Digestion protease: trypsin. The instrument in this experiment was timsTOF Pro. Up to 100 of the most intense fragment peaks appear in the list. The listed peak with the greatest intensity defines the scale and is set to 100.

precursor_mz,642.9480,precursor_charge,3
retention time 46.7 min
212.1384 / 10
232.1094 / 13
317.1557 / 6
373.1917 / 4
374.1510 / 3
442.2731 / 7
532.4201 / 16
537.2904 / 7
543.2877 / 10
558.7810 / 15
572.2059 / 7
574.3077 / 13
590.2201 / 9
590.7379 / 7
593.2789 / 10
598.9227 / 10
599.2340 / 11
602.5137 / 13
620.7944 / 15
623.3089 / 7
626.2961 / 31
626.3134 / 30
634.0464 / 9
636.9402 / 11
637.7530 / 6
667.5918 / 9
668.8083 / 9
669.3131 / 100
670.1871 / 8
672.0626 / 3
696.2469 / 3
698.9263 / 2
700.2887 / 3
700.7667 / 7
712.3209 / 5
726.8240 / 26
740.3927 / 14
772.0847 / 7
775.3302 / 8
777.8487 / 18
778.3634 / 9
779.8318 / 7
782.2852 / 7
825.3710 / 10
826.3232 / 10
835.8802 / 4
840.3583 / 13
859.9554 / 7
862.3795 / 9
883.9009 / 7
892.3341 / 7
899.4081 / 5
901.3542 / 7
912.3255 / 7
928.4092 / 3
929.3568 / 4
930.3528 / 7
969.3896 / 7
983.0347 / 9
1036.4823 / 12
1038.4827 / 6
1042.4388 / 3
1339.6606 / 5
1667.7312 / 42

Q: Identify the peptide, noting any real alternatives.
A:
1. C[+57.0215]VNTDPGFHC[+57.0215]LPC[+57.0215]PPR - confident

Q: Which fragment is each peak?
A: 232.1094 a2 | 374.1510 b3 | 572.2059 b5-H2O | 590.2201 b5 | 599.2340 internal PGFHC[+57.0215] | 620.7944 y10++ | 626.3134 y5 | 636.9402 precursor-H2O+++ | 669.3131 y11++ | 712.3209 internal PGFHC[+57.0215]L | 726.8240 y12++ | 825.3710 y14-H2O++ | 883.9009 y15++ | 899.4081 y7 | 1036.4823 y8 | 1667.7312 y14

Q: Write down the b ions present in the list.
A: b3 and b5.

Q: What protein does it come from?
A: Thrombospondin-2-like isoform X1 (LOC113111584, A0A6P6QG22, Carassius auratus), residues 619 to 634; it is shared, with other genes numbering 95.

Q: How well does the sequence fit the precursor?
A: From the calculated m/z, 642.9518, an error of -5.9 ppm follows.

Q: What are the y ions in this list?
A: y5, y7, y8, y10, y11, y12, y14 and y15.